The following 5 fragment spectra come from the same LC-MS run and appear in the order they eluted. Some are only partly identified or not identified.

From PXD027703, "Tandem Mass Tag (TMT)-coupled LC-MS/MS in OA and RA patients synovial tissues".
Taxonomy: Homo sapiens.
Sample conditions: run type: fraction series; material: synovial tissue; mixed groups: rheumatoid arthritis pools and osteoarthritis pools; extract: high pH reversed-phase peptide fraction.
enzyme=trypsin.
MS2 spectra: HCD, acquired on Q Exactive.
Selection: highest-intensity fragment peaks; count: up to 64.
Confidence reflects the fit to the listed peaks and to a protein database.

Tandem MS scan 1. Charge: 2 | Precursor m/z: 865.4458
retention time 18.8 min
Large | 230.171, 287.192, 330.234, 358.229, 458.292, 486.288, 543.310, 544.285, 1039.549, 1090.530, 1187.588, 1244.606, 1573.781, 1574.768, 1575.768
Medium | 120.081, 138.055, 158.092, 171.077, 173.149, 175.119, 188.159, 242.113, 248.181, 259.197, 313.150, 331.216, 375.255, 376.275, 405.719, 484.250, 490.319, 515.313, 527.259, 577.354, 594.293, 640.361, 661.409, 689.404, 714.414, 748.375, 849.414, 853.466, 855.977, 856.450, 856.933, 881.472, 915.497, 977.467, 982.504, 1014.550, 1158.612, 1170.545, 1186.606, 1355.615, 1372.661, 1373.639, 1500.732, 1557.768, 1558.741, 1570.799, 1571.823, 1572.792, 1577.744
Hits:
* [+229.1629]-GAQGPP[+15.9949]GATGFP[+15.9949]GAAGR (fair, 75%)
Peaks accounted for: 120.081 imm(F) | 158.092 y1-NH3 | 171.077 internal P[+15.9949]G | 175.119 y1 | 230.171 intact tag | 242.113 internal P[+15.9949]GA | 259.197 a1 | 287.192 b1 | 313.150 internal P[+15.9949]GAA | 330.234 a2 | 358.229 b2 | 458.292 a3 | 486.288 b3 | 515.313 a4 | 527.259 y6-NH3 | 543.310 b4 | 544.285 y6 | 594.293 y13²⁺ | 640.361 b5 | 748.375 y8 | 849.414 y9 | 856.933 p-NH3²⁺ | 881.472 b8 | 1090.530 y12 | 1158.612 a11 | 1170.545 y13-NH3 | 1186.606 b11 | 1187.588 y13 | 1244.606 y14 | 1372.661 y15

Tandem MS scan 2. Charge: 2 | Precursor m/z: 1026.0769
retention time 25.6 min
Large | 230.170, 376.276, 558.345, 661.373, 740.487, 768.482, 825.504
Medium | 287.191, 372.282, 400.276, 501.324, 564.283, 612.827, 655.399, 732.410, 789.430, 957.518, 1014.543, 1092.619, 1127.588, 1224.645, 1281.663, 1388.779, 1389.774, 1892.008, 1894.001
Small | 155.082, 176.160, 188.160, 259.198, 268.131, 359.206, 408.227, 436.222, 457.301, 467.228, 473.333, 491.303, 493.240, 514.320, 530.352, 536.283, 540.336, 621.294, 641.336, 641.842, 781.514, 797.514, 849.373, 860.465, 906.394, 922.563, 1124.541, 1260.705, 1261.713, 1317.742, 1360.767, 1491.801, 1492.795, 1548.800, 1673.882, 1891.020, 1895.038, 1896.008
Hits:
* [+229.1629]-GLTGPIGPPGPAGAN[+0.9840]GEK[+229.1629] picked at isotope +2 (good, 90%)
Modifications: a TMT 6/10/11-plex tag on the N-terminus, deamidation on N15 and a TMT 6/10/11-plex tag on K18
Share of listed intensity explained: 63%
Bond coverage: 9 of 17
Peaks accounted for: 155.082 internal GP | 230.170 intact tag | 259.198 a1 | 287.191 b1 | 372.282 a2 | 376.276 y1 | 400.276 b2 | 473.333 a3 | 501.324 b3 | 530.352 a4 | 540.336 b4-H2O | 558.345 b4 | 612.827 y11²⁺ | 641.336 y12²⁺ | 641.842 y12²⁺ M+1 | 655.399 b5 | 740.487 a6 | 768.482 b6 | 797.514 a7 | 825.504 b7 | 922.563 b8 | 1127.588 y10 | 1224.645 y11 | 1281.663 y12 | 1491.801 y14 | 1492.795 y14 M+1 | 1673.882 b17

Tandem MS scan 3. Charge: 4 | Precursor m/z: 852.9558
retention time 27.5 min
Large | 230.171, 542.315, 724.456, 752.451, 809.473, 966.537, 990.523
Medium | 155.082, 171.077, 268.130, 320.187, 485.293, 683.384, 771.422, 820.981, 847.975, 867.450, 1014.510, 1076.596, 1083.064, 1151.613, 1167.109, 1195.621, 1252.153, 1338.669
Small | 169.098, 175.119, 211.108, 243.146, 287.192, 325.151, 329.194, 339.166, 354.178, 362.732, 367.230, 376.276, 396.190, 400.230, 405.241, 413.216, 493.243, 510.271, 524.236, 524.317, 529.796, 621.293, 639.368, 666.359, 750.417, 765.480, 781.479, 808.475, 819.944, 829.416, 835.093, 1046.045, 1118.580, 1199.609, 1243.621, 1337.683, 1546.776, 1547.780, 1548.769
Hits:
* [+229.1629]-GPTGPIGPP[+15.9949]GPAGQP[+15.9949]GDK[+229.1629]GEGGAP[+15.9949]GLP[+15.9949]GIAGPR (fair, 70%)
Peaks accounted for: 155.082 internal GP | 169.098 internal PA | 171.077 internal P[+15.9949]G | 175.119 y1 | 211.108 internal PP[+15.9949] | 230.171 intact tag | 268.130 internal GPP[+15.9949] | 287.192 b1 | 325.151 internal GPP[+15.9949]G | 329.194 y3 | 339.166 internal P[+15.9949]GPA | 354.178 internal PAGQ | 396.190 internal P[+15.9949]GPAG | 400.230 y4 | 485.293 b3 | 493.243 internal PP[+15.9949]GPAG | 542.315 b4 | 639.368 b5 | 666.359 y7-NH3 | 683.384 y7 | 724.456 a6 | 752.451 b6 | 781.479 a7 | 809.473 b7 | 835.093 y25³⁺ | 847.975 y16²⁺ | 867.450 y26³⁺ | 966.537 y10 | 990.523 y19²⁺ | 1046.045 y20-NH3²⁺ | 1076.596 b10 | 1083.064 y21²⁺ | 1118.580 y22²⁺ | 1151.613 y13 | 1167.109 y23²⁺ | 1195.621 y24²⁺ | 1243.621 y25-NH3²⁺ | 1252.153 y25²⁺ | 1337.683 y15

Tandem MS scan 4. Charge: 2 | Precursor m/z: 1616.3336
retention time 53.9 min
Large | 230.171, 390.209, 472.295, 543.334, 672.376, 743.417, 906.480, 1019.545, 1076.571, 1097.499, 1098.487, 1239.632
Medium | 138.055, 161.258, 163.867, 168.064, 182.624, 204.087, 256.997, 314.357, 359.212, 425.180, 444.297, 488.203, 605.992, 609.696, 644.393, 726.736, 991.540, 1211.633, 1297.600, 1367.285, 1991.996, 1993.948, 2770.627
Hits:
* [+229.1629]-EIAEAYLGYPVTNAVITVPAYFNDSQR picked at isotope +1 (good, 90%)
Modifications: a TMT 6/10/11-plex tag on the N-terminus
Share of listed intensity explained: 74%
Bond coverage: 12 of 26
Peaks accounted for: 230.171 intact tag | 359.212 b1 | 390.209 y3 | 425.180 internal YFN | 444.297 a2 | 472.295 b2 | 488.203 y4-NH3 | 543.334 b3 | 672.376 b4 | 743.417 b5 | 906.480 b6 | 1019.545 b7 | 1076.571 b8 | 1097.499 y9 | 1239.632 b9 | 1297.600 y11 | 1991.996 y18

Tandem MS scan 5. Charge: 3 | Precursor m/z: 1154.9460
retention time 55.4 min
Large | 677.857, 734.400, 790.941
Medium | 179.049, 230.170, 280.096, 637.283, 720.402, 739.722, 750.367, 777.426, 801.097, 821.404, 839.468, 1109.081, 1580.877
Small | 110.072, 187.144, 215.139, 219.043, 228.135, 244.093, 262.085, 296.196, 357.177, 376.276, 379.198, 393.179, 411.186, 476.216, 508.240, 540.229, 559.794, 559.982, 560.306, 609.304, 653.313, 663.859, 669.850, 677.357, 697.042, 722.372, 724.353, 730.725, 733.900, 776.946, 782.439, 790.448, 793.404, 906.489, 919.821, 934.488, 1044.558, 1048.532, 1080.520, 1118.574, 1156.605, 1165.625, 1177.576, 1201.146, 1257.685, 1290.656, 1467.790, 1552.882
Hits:
* [+229.1629]-SGNTFRPEVHLLPPPSEELALNELVTLTC[+57.0215] (good, 90%)
Modifications: a TMT 6/10/11-plex tag on the N-terminus and carbamidomethylation on C29
Share of listed intensity explained: 68%
Bond coverage: 13 of 28
Peaks accounted for: 110.072 imm(H) | 179.049 y1 | 187.144 internal TL-CO | 215.139 internal TL | 228.135 internal LN | 230.170 intact tag | 244.093 internal NE | 262.085 y2-H2O | 280.096 y2 | 357.177 internal LNE | 379.198 internal PPPS | 393.179 y3 | 411.186 internal PPSE | 476.216 y4-H2O | 508.240 internal PPPSE | 540.229 internal PPSEE | 559.794 b8²⁺ | 637.283 internal PPPSEE | 653.313 internal PPSEEL | 677.857 b10²⁺ | 734.400 b11²⁺ | 790.941 b12²⁺ | 839.468 b13²⁺ | 1044.558 b17²⁺ | 1109.081 b18²⁺ | 1118.574 b8 | 1165.625 b19²⁺ | 1201.146 b20²⁺ | 1257.685 b21²⁺ | 1467.790 b11 | 1552.882 a12 | 1580.877 b12